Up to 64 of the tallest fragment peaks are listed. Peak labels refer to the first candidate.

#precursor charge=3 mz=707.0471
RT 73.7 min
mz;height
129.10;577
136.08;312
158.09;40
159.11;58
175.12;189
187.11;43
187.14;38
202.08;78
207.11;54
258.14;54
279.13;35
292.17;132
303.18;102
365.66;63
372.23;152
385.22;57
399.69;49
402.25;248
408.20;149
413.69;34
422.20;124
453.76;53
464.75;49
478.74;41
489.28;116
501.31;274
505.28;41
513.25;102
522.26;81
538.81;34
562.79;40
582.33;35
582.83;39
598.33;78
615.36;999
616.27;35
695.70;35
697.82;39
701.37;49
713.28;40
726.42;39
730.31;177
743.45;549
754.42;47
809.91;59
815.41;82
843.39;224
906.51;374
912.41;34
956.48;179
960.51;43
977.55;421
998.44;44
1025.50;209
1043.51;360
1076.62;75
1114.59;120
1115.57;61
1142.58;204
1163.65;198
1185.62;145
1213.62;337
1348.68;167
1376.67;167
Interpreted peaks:
imm Y 136.08
y1-NH3 158.09
internal-SV-CO 159.11
y1 175.12
internal-SV 187.11
b2 202.08
internal-SVA 258.14
internal-YK 292.17
y3 303.18
b6++ 365.66
y7++ 372.23
y4-NH3 385.22
y4 402.25
b7-NH3++ 413.69
b7++ 422.20
y8++ 453.76
b8++ 478.74
y9++ 489.28
y5 501.31
internal-YKNV 505.28
b9-H2O++ 513.25
b9++ 522.26
y10++ 538.81
b10-H2O++ 562.79
y11++ 582.33
y11++ isotope 582.83
y6-NH3 598.33
y6 615.36
b5 616.27
precursor-NH3+++ 701.37
b6-NH3 713.28
y7-NH3 726.42
b6 730.31
y7 743.45
b14++ 809.91
b7 843.39
y8 906.51
b8 956.48
y9 977.55
b9-H2O 1025.50
b9 1043.51
y10 1076.62
a10 1114.59
b10 1142.58
y11 1163.65
a11 1185.62
b11 1213.62
a12 1348.68
b12 1376.67
Top candidate: SNEERNLLSVAYKNVVGAR 99%
Modifications: none
Precursor error: +0.6 ppm
Bonds covered: 14 of 18

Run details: The biological source of the sample is Homo sapiens. Sample conditions: clinical group: histologically normal; time: adult; material: gallbladder; extract: basic reversed-phase peptide fractionation; method: basic reversed-phase fractionation, LTQ Orbitrap Elite; fraction: 01. The fragmentation method was HCD.